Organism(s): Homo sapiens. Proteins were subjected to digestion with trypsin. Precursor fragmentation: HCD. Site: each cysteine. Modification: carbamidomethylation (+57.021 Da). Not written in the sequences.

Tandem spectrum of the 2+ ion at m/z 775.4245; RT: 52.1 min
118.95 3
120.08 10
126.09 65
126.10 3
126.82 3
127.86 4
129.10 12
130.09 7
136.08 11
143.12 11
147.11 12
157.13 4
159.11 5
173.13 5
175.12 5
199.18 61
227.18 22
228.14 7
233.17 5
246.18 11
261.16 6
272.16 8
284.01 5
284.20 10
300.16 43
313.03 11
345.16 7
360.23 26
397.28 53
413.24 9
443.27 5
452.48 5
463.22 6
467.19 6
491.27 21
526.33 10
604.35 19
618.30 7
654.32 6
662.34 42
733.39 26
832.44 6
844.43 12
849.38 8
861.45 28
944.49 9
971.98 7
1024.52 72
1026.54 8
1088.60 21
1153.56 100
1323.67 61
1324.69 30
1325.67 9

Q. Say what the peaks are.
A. 147.11 -> y1 | 246.18 -> y2 | 360.23 -> y3 | 491.27 -> y4 | 604.35 -> y5 | 733.39 -> y6 | 861.45 -> y7 | 1024.52 -> y8 | 1153.56 -> y9 | 1323.67 -> y10 | 662.34 -> y10^2 | 227.18 -> b2 | 397.28 -> b3 | 526.33 -> b4 | 129.10 -> y1-H2O | 130.09 -> y1-NH3 | 844.43 -> y7-NH3 | 199.18 -> a2 | 272.16 -> internal-K[Acetyl]E-CO | 284.20 -> internal-LK[Acetyl] | 300.16 -> internal-K[Acetyl]E | 413.24 -> internal-LK[Acetyl]E | 463.22 -> internal-K[Acetyl]EY | 126.09 -> immonium K(ac)-NH3 | 136.08 -> immonium Y | 143.12 -> immonium K(ac)

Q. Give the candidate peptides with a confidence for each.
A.
1. LLK[Acetyl]EYQELMNVK - firm

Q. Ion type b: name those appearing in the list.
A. b2, b3 and b4.

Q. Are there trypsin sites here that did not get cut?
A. There are none.

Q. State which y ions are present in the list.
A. y1, y2, y3, y4, y5, y6, y7, y8, y9 and y10.

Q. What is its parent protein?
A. Keratin, type II cytoskeletal 6A (KRT6A, P02538), residues 444 to 455; it is shared, with other genes numbering 2.